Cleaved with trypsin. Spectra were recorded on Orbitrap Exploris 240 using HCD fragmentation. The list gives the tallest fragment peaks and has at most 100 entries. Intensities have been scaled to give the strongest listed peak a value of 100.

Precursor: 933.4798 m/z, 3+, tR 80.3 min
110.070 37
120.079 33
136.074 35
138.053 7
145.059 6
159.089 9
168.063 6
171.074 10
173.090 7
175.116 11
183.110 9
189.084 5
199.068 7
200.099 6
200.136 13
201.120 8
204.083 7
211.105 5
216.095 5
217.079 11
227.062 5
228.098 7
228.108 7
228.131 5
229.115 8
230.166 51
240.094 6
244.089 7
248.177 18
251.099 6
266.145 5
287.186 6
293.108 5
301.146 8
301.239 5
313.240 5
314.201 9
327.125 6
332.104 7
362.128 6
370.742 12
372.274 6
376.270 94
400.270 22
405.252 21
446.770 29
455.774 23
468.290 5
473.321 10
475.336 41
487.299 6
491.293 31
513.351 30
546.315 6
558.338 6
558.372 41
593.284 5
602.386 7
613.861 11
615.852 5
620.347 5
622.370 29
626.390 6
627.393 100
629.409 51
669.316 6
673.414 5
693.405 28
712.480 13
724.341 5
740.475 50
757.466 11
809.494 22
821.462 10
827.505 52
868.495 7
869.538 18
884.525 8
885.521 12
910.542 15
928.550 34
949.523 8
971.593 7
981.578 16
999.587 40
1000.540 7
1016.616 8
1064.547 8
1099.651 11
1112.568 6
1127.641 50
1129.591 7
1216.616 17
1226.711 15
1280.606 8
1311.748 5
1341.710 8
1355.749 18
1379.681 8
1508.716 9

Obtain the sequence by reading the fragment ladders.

For precursor m/z 933.4798 and charge 3+: neutral mass 2797.418 Da.

Starting from water plus a proton (19.018), the y series reads from the C-terminus:
y1 376.270: +357.252 = K(+229.16)
y2 475.336: +99.066 = V
y3 622.370: +147.034 = M(+15.99)
y4 693.405: +71.035 = A
y5 821.462: +128.057 = Q
y6 949.523: +128.061 = Q
y7 1064.547: +115.024 = D
y9 1280.606: +216.059 = maybe D + T, or E + S; order not shown
Spacing between the final y ion and MH+: 1517.82 = an open gap

b ladder, read from the N-terminal end, beginning with a proton (1.007):
b1 287.186: +286.179 = G with the terminal +229.16
b2 400.270: +113.084 = L/I
b3 513.351: +113.081 = L/I
b4 627.393: +114.042 = N
b5 740.475: +113.082 = L/I
b6 827.505: +87.030 = S
b7 928.550: +101.045 = T
b8 999.587: +71.037 = A
b9 1127.641: +128.054 = Q
b10 1226.711: +99.070 = V
b11 1355.749: +129.038 = E

Joining the ladders at b 1355.749 and y 1280.606: 163.08 = Y

The steps fix (tmt)-GLLNLSTAQVEY<gap 216.059>DQQAM(ox)VK(tmt), where a mass stands for residues that they leave open. Any L could be I.

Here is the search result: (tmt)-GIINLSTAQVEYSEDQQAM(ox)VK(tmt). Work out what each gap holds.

SE weighs 216.075, for the gap of 216.059.
Calculated mass 2797.457 Da; observed 2797.418 Da.

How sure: firm
Labelled peaks:
136.074,immonium Y
171.074,ST-H2O internal
173.090,TA internal
183.110,LS-H2O internal
189.084,ST internal
199.068,SE-H2O internal
200.099,AQ internal
200.136,IN-CO internal
201.120,LS internal
211.105,VE-H2O internal
216.095,DQ-CO internal
217.079,SE internal
228.131,IN internal
229.115,VE internal
230.166,intact tag
244.089,DQ internal
251.099,YS internal
287.186,b1
293.108,EY internal
301.146,TAQ internal
332.104,SED internal
372.274,a2
376.270,y1
400.270,b2
475.336,y2
513.351,b3
558.372,y3-CH4SO
622.370,y3
627.393,b4
629.409,y4-CH4SO
693.405,y4
712.480,a5
740.475,b5
757.466,y5-CH4SO
809.494,b6-H2O
821.462,y5
827.505,b6
885.521,y6-CH4SO
910.542,b7-H2O
928.550,b7
949.523,y6
971.593,a8
981.578,b8-H2O
999.587,b8
1000.540,y7-CH4SO
1064.547,y7
1099.651,a9
1127.641,b9
1129.591,y8-CH4SO
1216.616,y9-CH4SO
1226.711,b10
1280.606,y9
1355.749,b11
1379.681,y10-CH4SO
1508.716,y11-CH4SO